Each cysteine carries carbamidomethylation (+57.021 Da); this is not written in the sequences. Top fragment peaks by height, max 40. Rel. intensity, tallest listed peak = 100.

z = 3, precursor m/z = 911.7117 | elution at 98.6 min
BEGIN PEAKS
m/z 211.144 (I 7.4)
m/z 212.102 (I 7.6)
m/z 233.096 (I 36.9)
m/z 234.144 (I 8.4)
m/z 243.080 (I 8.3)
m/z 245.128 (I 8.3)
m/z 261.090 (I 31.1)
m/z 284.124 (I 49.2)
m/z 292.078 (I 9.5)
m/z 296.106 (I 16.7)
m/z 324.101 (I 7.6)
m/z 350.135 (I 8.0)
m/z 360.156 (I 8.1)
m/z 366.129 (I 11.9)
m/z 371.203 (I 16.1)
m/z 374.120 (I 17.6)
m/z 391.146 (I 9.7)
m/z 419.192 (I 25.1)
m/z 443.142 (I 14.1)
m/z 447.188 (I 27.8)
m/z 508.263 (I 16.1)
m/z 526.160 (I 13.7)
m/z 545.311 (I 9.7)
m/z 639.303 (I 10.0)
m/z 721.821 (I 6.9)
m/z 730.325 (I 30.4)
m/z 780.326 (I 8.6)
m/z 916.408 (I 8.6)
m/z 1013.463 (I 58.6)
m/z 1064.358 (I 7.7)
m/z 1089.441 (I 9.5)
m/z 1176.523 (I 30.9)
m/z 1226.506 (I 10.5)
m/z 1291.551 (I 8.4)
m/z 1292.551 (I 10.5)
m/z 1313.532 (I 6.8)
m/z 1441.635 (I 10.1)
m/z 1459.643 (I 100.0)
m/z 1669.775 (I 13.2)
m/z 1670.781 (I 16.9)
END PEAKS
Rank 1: EMMCYSDFPIPADYPNYMHHSK (99%)
Calculated mass: 2732.1168 Da
Intensity explained: 87%
Bond coverage: 11 of 21
Interpreted peaks: 234.144 y2 | 371.203 y3 | 508.263 y4 | 639.303 y5 | 916.408 y7 | 1013.463 y8 | 1176.523 y9 | 1291.551 y10 | 1459.643 y12 | 730.325 y12 2+ | 1669.775 y14 | 261.090 b2 | 1064.358 b8 | 1441.635 y12-H2O | 243.080 b2-H2O | 374.120 b3-H2O | 233.096 a2 | 211.144 int(PI) | 212.102 int(PN) | 245.128 int(FP) | 284.124 int(PAD) | 292.078 int(MC) | 296.106 int(CY-CO) | 324.101 int(CY) | 350.135 int(SDF) | 360.156 int(DFP) | 366.129 int(YSD) | 447.188 int(SDFP) | 526.160 int(CYSD) | 780.326 int(PNYMHH) | 1292.551 y10 13C | 1670.781 y14 13C

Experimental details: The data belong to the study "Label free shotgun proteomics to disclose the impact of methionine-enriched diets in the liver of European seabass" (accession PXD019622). Source species: Dicentrarchus labrax. Conditions of this sample: material: liver; time: 85 days of feeding. The protein sample was treated with trypsin for digestion. Analysis was carried out on Q Exactive.